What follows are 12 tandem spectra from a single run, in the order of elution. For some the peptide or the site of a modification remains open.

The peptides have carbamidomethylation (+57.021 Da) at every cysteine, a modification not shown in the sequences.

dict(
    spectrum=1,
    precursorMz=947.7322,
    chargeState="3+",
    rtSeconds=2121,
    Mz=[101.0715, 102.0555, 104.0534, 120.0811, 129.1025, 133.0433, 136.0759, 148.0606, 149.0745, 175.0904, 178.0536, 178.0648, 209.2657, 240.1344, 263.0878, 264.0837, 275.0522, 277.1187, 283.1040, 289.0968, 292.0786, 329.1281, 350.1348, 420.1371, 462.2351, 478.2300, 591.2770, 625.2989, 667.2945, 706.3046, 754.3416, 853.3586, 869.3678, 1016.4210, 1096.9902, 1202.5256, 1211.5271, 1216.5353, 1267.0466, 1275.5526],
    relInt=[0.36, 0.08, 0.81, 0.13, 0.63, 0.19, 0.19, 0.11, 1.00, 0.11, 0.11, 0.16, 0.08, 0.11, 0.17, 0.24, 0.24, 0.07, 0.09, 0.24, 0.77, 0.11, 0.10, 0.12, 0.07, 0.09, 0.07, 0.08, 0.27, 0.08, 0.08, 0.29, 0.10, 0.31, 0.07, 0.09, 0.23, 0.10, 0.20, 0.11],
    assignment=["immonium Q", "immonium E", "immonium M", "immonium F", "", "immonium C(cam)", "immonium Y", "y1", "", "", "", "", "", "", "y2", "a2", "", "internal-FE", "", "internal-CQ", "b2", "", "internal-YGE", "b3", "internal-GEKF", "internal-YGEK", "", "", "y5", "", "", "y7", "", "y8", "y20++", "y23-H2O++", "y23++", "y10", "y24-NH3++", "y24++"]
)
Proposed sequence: MCQGGDFTRGNGTGGESIYGEKFEDE 0.90
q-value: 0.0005
Peptide ends: one end was not made by the enzyme
Stretches of unproven order: M1-C2, G4-D6, F7-E16, S17-I18, G20-E21, K22-E24

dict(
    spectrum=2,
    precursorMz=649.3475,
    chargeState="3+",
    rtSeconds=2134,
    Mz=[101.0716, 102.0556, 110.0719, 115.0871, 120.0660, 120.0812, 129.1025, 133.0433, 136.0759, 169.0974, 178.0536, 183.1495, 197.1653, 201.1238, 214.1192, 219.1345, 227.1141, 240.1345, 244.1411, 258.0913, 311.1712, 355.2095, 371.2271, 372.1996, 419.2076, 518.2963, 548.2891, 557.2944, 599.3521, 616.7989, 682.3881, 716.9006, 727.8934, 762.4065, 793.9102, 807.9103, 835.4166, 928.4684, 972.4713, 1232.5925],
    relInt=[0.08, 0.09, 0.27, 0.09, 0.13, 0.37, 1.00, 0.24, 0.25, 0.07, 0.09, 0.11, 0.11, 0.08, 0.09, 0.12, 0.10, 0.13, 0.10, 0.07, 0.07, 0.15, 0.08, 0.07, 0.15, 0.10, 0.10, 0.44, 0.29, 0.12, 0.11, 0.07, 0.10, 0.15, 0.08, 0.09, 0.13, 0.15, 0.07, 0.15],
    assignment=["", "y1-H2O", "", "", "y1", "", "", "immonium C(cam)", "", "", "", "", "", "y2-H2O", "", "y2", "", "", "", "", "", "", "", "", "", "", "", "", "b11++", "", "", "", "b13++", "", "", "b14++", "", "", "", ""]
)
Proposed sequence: KVVVSNRLVDSPCCIVT 0.90
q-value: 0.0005
Peptide ends: one end was not made by the enzyme
Stretches of unproven order: K1-S11, P12-C13

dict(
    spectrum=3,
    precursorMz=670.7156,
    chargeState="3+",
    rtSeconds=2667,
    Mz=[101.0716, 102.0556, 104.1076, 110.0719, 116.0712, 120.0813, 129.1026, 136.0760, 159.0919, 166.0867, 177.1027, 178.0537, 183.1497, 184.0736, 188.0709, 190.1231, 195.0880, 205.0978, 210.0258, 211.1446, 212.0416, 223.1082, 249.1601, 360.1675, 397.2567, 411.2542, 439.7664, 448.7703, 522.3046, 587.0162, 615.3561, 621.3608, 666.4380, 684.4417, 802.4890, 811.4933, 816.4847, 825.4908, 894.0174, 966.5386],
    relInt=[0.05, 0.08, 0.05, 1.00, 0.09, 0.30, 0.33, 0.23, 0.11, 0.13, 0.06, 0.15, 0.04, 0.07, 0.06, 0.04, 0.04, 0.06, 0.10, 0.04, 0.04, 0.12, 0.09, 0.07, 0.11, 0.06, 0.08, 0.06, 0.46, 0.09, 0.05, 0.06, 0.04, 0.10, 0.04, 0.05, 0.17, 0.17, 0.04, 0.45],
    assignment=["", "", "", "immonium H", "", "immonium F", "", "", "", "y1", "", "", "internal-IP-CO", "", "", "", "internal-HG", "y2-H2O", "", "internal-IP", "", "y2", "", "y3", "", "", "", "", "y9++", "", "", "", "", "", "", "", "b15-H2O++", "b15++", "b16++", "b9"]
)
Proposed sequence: KLGDRIPADIRIITSHGF as its M+1 isotope 0.60 / other 0.40

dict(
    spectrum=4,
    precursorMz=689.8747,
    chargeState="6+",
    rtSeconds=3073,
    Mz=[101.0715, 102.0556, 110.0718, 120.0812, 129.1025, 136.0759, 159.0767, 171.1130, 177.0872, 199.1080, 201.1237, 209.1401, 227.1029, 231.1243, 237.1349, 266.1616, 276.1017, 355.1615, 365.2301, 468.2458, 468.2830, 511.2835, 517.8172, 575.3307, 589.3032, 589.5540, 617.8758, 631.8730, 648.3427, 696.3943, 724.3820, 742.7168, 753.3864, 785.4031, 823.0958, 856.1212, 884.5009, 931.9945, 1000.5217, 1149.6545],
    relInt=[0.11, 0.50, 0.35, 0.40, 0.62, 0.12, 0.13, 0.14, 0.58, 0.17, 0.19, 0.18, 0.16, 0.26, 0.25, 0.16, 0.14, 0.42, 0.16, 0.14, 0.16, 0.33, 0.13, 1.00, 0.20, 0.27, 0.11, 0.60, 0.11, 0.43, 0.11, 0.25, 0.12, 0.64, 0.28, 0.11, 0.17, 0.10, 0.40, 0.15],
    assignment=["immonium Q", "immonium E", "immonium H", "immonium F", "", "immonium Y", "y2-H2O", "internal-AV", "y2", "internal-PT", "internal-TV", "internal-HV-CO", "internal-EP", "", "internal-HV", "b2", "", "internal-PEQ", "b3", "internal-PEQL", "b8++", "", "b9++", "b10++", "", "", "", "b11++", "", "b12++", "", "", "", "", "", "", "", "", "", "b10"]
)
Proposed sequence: KHVPRAVFVDLEPTVVDEVRTGTYRQLFHPEQLVTG as its M+1 isotope 0.60 / other 0.40

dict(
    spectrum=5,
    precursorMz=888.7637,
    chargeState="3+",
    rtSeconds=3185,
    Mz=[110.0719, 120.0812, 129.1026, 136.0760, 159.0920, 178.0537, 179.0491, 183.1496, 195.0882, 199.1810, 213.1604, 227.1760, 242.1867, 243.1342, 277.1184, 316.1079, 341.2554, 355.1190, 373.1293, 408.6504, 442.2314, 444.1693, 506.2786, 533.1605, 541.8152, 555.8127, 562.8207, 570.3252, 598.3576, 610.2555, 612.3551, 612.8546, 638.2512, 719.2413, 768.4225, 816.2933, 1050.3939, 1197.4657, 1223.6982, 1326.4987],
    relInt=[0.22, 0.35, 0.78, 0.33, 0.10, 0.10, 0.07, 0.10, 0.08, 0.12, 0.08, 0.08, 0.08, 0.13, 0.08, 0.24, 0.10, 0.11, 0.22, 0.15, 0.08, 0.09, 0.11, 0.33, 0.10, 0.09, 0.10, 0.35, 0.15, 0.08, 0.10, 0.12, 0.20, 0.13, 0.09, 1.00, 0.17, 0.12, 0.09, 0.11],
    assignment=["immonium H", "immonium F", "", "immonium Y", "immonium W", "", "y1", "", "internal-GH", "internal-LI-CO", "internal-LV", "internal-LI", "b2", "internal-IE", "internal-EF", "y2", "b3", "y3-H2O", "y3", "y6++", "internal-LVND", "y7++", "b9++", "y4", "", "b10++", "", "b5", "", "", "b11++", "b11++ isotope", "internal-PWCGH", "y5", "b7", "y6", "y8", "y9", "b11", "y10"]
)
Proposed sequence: KLVNDPTKDVLIEFYAPWCGHC as its M+2 isotope 0.90
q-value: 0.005
Stretches of unproven order: K1-L2, N4-D5, P6-T7, K8-D9

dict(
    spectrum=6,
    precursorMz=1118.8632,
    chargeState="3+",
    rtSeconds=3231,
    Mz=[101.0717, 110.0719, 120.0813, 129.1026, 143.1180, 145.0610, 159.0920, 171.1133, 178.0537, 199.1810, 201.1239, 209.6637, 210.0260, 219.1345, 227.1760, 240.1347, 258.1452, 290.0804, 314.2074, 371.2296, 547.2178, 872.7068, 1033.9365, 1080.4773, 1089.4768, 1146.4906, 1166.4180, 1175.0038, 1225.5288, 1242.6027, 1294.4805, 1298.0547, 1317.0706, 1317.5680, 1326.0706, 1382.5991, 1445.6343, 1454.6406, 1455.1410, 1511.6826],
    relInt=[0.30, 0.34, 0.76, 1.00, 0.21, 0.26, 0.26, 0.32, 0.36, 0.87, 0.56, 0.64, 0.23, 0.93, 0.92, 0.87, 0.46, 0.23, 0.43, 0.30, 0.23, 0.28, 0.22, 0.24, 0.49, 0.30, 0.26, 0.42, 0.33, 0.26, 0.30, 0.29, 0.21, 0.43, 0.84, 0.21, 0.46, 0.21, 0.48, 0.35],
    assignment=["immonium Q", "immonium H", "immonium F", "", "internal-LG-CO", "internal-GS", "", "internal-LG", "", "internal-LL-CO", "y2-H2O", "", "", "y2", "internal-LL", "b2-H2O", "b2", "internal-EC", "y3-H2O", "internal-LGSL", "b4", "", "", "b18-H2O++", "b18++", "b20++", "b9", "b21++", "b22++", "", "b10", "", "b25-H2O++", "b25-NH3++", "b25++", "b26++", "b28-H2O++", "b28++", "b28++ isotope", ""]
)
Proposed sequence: KECEGCECLQGFQITHSLGGGTGSGLGSLLLS as its M+2 isotope 0.90
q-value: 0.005
Stretches of unproven order: K1-E2, C3-E4, G5-L9, G11-L18, G23-G25, G27-S28, L31-S32

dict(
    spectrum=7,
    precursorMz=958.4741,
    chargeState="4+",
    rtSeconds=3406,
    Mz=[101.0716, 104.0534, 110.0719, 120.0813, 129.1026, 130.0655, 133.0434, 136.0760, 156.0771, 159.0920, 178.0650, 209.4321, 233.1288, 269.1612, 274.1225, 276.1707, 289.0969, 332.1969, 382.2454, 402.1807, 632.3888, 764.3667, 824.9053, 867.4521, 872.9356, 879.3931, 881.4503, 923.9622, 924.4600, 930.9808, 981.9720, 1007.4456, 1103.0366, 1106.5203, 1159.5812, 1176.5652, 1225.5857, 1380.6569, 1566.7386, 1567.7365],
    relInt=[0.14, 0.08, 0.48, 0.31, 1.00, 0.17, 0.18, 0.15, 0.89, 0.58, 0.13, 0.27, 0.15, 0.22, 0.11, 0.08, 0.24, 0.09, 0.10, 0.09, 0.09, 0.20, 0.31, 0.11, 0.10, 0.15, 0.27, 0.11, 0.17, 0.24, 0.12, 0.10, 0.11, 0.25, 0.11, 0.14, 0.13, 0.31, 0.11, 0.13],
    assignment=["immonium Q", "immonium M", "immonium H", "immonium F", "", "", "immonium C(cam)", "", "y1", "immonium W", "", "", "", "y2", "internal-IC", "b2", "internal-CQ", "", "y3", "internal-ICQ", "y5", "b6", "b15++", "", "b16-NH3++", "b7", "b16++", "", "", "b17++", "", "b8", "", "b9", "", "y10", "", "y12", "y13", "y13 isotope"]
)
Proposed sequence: KFEEMVDQVKATGANLVICQWGFDDEANHLLLH as its M+3 isotope 0.90
Stretches of unproven order: K1-F2, E3-V6, K10-N15, I18-Q20, G22-F23, D24-N28, H29-L30

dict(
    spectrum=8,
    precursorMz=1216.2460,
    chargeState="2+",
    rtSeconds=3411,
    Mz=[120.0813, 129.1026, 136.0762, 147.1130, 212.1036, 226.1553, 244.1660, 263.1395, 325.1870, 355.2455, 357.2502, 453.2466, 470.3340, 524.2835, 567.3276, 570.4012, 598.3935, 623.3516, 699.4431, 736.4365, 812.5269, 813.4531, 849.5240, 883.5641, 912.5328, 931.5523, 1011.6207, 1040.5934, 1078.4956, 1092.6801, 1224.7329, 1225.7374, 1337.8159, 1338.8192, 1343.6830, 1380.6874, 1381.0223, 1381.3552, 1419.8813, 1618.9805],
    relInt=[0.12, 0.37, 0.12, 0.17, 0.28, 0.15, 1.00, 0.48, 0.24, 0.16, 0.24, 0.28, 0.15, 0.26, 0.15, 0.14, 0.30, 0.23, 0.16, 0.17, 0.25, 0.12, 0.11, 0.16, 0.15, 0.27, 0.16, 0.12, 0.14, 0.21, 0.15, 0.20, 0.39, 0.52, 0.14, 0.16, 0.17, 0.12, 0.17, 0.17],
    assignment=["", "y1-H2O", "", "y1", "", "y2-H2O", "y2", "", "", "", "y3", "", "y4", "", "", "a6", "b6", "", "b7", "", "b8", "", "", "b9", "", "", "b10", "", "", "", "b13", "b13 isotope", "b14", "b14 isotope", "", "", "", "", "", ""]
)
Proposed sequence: KLLSGVTIAQGGVLPN(+0.98)IQAVLLPK as its M+1 isotope 0.55 / KLLSGVTIAQGGVLPNIQ(+0.98)AVLLPK as its M+1 isotope 0.25 / KLLSGVTIAQGGVLPNIQAVLLPK as its M+2 isotope 0.10

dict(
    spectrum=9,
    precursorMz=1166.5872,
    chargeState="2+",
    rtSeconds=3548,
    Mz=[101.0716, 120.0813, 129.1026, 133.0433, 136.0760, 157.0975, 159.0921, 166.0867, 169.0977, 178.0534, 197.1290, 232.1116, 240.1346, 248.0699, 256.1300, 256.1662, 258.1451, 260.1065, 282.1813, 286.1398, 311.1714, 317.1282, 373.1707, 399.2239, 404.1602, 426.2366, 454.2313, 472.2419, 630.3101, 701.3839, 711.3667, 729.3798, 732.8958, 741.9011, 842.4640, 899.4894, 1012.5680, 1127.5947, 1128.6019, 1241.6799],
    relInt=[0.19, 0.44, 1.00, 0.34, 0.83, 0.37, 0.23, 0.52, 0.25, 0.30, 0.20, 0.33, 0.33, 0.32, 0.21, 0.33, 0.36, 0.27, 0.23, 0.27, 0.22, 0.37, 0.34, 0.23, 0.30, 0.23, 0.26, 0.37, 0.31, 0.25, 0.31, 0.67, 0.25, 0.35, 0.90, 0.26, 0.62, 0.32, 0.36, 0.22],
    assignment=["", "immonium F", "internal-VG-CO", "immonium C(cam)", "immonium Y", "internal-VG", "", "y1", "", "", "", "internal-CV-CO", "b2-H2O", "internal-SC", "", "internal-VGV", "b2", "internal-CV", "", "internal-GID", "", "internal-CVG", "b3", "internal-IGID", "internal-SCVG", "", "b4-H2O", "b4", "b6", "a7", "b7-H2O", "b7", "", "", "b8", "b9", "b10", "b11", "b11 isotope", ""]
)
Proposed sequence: KEDVGTVIGIDLGTTYSCVGVF as its M+2 isotope 0.90
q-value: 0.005
Stretches of unproven order: K1-E2, G5-T6, L12-V21

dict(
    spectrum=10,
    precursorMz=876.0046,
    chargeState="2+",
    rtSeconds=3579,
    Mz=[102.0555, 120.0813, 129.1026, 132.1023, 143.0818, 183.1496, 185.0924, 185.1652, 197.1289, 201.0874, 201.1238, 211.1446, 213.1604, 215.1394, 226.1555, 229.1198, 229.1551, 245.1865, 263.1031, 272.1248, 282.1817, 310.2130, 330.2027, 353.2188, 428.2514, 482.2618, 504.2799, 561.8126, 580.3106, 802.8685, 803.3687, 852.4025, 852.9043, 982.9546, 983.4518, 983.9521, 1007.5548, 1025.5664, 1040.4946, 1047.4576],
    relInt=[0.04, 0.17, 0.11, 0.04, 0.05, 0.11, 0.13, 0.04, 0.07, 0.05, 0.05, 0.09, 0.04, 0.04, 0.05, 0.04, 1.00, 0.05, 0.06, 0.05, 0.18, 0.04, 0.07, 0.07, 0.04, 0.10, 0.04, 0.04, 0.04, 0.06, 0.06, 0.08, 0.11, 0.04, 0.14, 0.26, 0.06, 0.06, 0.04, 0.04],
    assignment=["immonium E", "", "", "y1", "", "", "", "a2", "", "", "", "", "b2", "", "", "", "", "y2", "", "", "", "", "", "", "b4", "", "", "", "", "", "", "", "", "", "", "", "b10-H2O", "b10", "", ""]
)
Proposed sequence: IVTNPVNSTVPIAAEIL 0.90
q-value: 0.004
Peptide ends: one end was not made by the enzyme
Stretches of unproven order: I1-V2, T3-N4, P5-V10, P11-E15

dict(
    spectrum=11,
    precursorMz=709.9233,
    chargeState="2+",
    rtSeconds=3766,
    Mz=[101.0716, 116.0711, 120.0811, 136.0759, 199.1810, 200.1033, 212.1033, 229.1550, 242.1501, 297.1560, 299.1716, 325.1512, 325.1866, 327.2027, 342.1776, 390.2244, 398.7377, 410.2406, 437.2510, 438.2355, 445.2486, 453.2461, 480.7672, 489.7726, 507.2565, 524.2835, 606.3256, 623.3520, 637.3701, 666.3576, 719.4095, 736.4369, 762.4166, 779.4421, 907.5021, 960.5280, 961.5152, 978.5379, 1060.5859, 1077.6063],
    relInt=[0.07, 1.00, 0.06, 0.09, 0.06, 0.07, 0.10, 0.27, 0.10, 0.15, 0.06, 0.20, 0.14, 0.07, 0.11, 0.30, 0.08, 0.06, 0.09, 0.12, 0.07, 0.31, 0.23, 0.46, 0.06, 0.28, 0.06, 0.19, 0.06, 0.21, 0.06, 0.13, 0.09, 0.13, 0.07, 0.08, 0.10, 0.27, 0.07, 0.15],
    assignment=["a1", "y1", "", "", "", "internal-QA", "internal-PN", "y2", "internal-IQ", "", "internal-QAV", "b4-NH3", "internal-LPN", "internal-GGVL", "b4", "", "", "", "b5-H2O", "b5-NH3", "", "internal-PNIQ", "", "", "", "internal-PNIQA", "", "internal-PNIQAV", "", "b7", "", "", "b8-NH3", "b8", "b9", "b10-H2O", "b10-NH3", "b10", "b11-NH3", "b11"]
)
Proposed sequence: QGGVLPNIQAVLLP 0.99
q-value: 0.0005
Peptide ends: one end was not made by the enzyme
Stretches of unproven order: Q1-V4, L5-N7

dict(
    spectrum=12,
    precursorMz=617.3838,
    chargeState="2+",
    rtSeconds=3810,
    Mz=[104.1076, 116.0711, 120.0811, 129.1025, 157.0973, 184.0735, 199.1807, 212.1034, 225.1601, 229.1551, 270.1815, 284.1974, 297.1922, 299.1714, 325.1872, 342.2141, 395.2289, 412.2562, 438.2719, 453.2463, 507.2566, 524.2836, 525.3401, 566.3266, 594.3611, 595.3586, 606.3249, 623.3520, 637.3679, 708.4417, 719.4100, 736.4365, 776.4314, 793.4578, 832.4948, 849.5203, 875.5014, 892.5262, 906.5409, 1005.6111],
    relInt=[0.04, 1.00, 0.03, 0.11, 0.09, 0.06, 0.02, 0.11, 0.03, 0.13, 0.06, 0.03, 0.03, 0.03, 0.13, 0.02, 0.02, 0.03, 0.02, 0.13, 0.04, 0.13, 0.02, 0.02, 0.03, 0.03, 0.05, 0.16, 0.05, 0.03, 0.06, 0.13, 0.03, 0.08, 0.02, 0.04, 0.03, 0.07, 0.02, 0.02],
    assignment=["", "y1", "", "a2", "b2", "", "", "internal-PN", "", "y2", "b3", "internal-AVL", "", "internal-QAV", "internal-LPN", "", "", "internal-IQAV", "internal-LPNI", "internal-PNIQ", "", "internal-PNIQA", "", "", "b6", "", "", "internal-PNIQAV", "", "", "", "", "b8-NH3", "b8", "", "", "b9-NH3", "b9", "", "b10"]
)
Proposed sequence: GVLPNIQAVLLP 0.99
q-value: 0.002
Peptide ends: one end was not made by the enzyme
Stretches of unproven order: G1-V2, P4-I6, Q7-A8

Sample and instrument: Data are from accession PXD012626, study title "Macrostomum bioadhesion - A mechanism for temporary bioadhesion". Organism of origin: Macrostomum lignano. Conditions of this sample: strain: DV1; material: tail tissue; extract: deglycosylated. Cleaved with Lys-N. The spectra come from Q Exactive, and fragmentation was by HCD.